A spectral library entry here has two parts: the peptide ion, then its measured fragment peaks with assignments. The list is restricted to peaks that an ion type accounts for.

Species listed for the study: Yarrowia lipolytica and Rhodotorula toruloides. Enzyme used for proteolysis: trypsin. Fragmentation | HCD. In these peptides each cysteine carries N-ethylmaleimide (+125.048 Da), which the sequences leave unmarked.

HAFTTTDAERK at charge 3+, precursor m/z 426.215
820.42 : 22% <y7+>
774.35 : 17% <b7+>
719.37 : 47% <y6+>
618.32 : 100% <y5+>
558.26 : 16% <b5+>
540.26 : 42% <b5-H2O+>
530.27 : 12% <a5+>
503.29 : 66% <y4+>
457.22 : 17% <b4+>
439.21 : 49% <b4-H2O+>
432.26 : 24% <y3+>
356.17 : 15% <b3+>
338.16 : 18% <b3-H2O+>
321.15 : 13% <b6-H2O++>
309.66 : 13% <y5++>
303.21 : 12% <y2+>
286.19 : 11% <y2-NH3+>
252.15 : 27% <y4++>
209.10 : 59% <b2+>
181.11 : 11% <a2+>
120.08 : 11% <imm. F>
110.07 : 52% <imm. H>
Estimated probability: 99%

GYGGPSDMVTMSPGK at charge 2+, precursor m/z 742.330
1263.57 : 52% <y13+>
1149.53 : 66% <y11+>
1052.47 : 42% <y10+>
965.44 : 43% <y9+>
850.41 : 41% <y8+>
733.33 : 41% <precursor-H2O++>
719.38 : 54% <y7+>
632.28 : 17% <y13++>
623.28 : 15% <y13-H2O++>
620.31 : 68% <y6+>
603.78 : 32% <y12++>
575.27 : 100% <y11++>
388.22 : 50% <y4+>
301.19 : 90% <y3+>
204.13 : 17% <y2+>
193.10 : 62% <a2+>
147.11 : 15% <y1+>
136.08 : 25% <imm. Y>
129.10 : 16% <y1-H2O+>
Estimated probability: 99%